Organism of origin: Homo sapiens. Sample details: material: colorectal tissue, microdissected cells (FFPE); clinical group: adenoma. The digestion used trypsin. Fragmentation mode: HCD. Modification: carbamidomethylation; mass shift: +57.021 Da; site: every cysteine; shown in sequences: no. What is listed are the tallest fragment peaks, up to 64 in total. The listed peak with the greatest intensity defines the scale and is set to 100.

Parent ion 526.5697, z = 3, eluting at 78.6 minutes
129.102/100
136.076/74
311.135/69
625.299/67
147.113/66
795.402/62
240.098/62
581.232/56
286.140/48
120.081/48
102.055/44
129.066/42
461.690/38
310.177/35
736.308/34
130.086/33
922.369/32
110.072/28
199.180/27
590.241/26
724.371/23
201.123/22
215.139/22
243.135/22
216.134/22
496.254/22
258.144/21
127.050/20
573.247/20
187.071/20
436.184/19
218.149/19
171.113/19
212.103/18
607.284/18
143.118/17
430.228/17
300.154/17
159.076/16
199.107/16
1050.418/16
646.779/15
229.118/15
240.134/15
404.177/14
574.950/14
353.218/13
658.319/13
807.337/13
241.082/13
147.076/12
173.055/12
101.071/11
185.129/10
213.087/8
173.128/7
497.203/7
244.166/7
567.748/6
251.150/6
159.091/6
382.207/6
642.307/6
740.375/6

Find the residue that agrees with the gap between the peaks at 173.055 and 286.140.
Measured gap 113.085 versus residue mass 113.084: a match to leucine or isoleucine (L/I).

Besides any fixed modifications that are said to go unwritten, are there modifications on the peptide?
Yes. To report: deamidation on N8.

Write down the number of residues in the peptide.
The peptide is 14 residues long.

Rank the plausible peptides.
GDLLEGAN(deam)AYHCEK
Posterior probability: 99%

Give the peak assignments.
[(102.055, "imm. E"), (110.072, "imm. H"), (129.102, "y1-H2O"), (130.086, "y1-NH3"), (136.076, "imm. Y"), (147.113, "y1"), (173.055, "b2"), (258.144, "a3"), (286.140, "b3"), (300.154, "int(LEG)"), (404.177, "y6^2"), (436.184, "y3"), (461.690, "y7^2"), (497.203, "y8^2"), (573.247, "y4"), (581.232, "y10-H2O^2"), (590.241, "y10^2"), (646.779, "y11^2"), (736.308, "y5"), (807.337, "y6"), (922.369, "y7"), (1050.418, "y9")]

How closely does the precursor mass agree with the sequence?
The expected m/z is 526.5682, making the error +2.8 ppm.

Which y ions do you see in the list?
y1, y3, y4, y5, y6, y7, y8, y9, y10 and y11.

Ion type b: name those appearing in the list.
b2 and b3.

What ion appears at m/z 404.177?
Peak m/z 404.177 -> y6^2: the last 6 residues (AYHCEK), charge 2+.